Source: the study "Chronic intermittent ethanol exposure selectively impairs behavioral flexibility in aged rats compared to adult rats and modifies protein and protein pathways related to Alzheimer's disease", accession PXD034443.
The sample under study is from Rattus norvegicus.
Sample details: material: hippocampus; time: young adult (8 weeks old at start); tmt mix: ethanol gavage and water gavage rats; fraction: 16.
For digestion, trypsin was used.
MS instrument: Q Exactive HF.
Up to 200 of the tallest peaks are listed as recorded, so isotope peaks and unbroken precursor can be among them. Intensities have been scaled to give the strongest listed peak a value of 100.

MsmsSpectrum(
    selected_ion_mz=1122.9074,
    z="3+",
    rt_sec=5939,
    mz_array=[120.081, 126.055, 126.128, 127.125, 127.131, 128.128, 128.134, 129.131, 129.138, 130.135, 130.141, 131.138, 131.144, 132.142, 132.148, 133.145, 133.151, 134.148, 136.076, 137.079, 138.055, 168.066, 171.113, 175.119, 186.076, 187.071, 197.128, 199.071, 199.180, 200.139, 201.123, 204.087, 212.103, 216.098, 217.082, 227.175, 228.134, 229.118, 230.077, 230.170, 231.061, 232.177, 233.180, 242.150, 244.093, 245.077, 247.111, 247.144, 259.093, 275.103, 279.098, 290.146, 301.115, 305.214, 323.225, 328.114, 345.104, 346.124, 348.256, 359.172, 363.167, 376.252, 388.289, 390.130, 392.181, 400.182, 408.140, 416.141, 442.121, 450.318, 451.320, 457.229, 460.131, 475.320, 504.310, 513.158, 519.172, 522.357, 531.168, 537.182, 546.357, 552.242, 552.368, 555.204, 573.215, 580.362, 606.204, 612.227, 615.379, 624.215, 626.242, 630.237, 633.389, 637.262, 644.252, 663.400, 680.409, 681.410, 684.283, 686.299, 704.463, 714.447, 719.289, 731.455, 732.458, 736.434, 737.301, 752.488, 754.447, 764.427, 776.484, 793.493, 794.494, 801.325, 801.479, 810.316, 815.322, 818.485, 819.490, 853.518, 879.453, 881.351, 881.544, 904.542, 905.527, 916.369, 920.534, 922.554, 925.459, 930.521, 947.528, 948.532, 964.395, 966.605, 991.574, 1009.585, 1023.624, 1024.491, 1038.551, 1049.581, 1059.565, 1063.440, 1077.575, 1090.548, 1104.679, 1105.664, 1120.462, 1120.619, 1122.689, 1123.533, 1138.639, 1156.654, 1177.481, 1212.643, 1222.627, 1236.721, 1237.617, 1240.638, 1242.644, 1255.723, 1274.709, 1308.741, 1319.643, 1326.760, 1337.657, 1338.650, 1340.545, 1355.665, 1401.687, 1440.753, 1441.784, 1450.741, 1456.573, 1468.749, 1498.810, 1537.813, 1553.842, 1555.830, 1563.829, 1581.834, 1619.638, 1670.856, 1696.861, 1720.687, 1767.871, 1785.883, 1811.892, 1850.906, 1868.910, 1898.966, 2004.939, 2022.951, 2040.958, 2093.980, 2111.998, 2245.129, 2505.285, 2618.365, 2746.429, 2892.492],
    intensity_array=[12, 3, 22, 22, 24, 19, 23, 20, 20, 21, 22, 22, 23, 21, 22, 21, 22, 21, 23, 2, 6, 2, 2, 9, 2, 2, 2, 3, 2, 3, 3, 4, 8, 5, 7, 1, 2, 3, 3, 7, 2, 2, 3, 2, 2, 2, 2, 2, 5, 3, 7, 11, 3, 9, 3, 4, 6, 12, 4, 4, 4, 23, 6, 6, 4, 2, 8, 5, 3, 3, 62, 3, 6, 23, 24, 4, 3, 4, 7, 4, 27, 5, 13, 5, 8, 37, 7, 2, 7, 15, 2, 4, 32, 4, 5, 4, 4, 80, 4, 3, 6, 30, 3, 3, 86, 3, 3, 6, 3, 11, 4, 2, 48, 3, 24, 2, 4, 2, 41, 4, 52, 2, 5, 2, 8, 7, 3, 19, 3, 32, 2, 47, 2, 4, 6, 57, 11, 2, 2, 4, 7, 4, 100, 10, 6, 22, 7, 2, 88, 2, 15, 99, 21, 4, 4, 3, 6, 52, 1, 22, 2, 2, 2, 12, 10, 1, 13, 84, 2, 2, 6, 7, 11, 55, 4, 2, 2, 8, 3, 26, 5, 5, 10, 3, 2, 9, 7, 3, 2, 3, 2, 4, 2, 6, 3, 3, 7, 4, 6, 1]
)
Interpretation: (tmtpro)-AVASVSEEYDLLDDGGDAVFSQLTEK(tmtpro)
Confidence: 99%
Other contenders: none close
Monoisotopic mass: 3365.7012 Da; Mass error: -0.2 ppm; Cleavages seen: 25 of 25; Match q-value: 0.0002; Taxon: Rattus norvegicus; Order not fixed by the main ion series: none
Assigned peaks:
- Imm-F, 120.081
- tag reporter, 126.128
- tag reporter, 127.125
- tag reporter, 127.131
- tag reporter, 128.128
- tag reporter, 128.134
- tag reporter, 129.131
- tag reporter, 129.138
- tag reporter, 130.135
- tag reporter, 130.141
- tag reporter, 131.138
- tag reporter, 131.144
- tag reporter, 132.142
- tag reporter, 132.148
- tag reporter, 133.145
- tag reporter, 133.151
- tag reporter, 134.148
- Imm-Y, 136.076
- Imm-Y M+1, 137.079
- int VA, 171.113
- int DA, 187.071
- int SE-H2O, 199.071
- int LL-CO, 199.180
- int DL-CO, 201.123
- int SQ, 216.098
- int SE, 217.082
- int LL, 227.175
- int DL, 229.118
- int DGG, 230.077
- int DD, 231.061
- int QL, 242.150
- int GDA, 244.093
- int VF, 247.144
- int EE, 259.093
- int YD, 279.098
- int GGDA, 301.115
- cleaved tag, 305.214
- int SEE-H2O, 328.114
- int DDGG, 345.104
- int SEE, 346.124
- a1, 348.256
- int FSQ, 363.167
- b1, 376.252
- int EYD-H2O, 390.130
- int YDL, 392.181
- int EYD, 408.140
- y1, 451.320
- int DLLD, 457.229
- b2, 475.320
- int EEYD, 537.182
- b3, 546.357
- y2, 580.362
- b4-H2O, 615.379
- b4, 633.389
- y3-H2O, 663.400
- y3, 681.410
- a5, 704.463
- b5-H2O, 714.447
- b5, 732.458
- y4-H2O, 776.484
- y4, 794.494
- b6-H2O, 801.479
- b6, 819.490
- y5-H2O, 904.542
- y5-NH3, 905.527
- a7, 920.534
- y5, 922.554
- b7-H2O, 930.521
- b7, 948.532
- y6-H2O, 991.574
- y6, 1009.585
- a8, 1049.581
- b8-H2O, 1059.565
- b8, 1077.575
- y7-H2O, 1138.639
- y7, 1156.654
- a9, 1212.643
- b9-H2O, 1222.627
- b9, 1240.638
- y8, 1255.723
- y9-H2O, 1308.741
- y9, 1326.760
- b10-H2O, 1337.657
- b10-H2O M+1, 1338.650
- b10, 1355.665
- a11, 1440.753
- y10, 1441.784
- b11-H2O, 1450.741
- b11, 1468.749
- y11, 1498.810
- y12-H2O, 1537.813
- a12, 1553.842
- y12, 1555.830
- b12-H2O, 1563.829
- b12, 1581.834
- y13, 1670.856
- b13, 1696.861
- y14-H2O, 1767.871
- y14, 1785.883
- b14, 1811.892
- b15-H2O, 1850.906
- b15, 1868.910
- y15, 1898.966
- b17-H2O, 2022.951
- b17, 2040.958
- b18-H2O, 2093.980
- b18, 2111.998